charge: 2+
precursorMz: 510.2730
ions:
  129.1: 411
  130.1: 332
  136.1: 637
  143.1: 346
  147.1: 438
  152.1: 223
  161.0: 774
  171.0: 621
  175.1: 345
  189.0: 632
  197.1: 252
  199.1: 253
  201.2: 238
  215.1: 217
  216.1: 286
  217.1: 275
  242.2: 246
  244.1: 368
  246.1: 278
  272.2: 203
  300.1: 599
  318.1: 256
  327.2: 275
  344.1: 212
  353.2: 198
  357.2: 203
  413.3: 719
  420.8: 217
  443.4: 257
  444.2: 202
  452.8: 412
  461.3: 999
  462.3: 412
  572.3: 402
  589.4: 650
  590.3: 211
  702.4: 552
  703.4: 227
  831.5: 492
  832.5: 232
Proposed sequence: GSSQTKLEK[Acetyl] (65%)
Assigned peaks: [(189.0, "y1"), (318.1, "y2"), (461.3, "b5"), (462.3, "b5 isotope"), (589.4, "b6"), (590.3, "b6 isotope"), (702.4, "b7"), (703.4, "b7 isotope"), (831.5, "b8"), (832.5, "b8 isotope")]

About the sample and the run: Source organism: Mus musculus. Instrument = Orbitrap Fusion Lumos. MS2 resolution: low (0.5 m/z tolerance).